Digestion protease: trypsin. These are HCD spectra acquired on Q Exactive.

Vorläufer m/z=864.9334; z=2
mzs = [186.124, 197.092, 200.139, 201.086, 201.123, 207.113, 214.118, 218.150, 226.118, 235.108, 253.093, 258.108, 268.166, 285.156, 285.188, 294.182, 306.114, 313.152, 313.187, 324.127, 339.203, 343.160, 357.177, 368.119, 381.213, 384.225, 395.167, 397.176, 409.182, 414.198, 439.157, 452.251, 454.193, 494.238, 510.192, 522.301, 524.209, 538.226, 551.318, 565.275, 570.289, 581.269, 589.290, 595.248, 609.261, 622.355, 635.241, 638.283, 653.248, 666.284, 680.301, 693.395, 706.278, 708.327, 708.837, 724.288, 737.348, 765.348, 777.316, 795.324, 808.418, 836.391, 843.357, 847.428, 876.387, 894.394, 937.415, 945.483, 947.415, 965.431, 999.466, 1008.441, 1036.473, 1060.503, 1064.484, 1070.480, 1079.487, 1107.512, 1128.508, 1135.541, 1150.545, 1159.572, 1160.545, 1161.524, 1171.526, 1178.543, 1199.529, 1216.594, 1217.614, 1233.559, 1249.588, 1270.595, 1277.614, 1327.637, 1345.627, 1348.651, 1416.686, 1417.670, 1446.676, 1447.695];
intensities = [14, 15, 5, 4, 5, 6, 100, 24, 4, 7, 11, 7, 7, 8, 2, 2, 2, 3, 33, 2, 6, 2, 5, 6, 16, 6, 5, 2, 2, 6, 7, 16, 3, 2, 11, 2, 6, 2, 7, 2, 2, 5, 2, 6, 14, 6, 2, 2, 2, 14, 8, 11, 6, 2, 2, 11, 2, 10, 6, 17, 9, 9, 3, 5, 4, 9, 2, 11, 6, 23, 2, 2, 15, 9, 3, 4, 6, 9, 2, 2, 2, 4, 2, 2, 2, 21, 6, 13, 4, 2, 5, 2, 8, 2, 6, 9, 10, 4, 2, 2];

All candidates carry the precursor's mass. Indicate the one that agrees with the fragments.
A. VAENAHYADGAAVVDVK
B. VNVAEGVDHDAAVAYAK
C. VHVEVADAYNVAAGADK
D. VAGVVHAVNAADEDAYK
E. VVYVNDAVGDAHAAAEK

B

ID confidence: almost certain, 99%
Peak assignments: 186.124: a2, 197.092: b2-NH3, 200.139: y2-H2O, 201.086: int AE, 201.123: y2-NH3, 207.113: int AY-CO, 214.118: b2, 218.150: y2, 235.108: int AY, 253.093: int DH, 258.108: int AEG, 285.156: int NVA, 285.188: a3, 313.187: b3, 357.177: int VAEG, 368.119: int DHD, 381.213: y3, 384.225: b4, 395.167: int HDAA, 409.182: int GVDH, 414.198: int NVAE, 439.157: int DHDA, 452.251: y4, 551.318: y5, 570.289: b6, 581.269: b12-NH3^2+, 622.355: y6, 693.395: y7, 708.837: y14^2+, 808.418: y8, 945.483: y9, 1036.473: b10, 1060.503: y10, 1107.512: b11, 1150.545: a12, 1159.572: y11, 1160.545: b12-H2O, 1161.524: b12-NH3, 1178.543: b12, 1216.594: y12, 1277.614: b13, 1327.637: y13-H2O, 1345.627: y13, 1348.651: b14, 1416.686: y14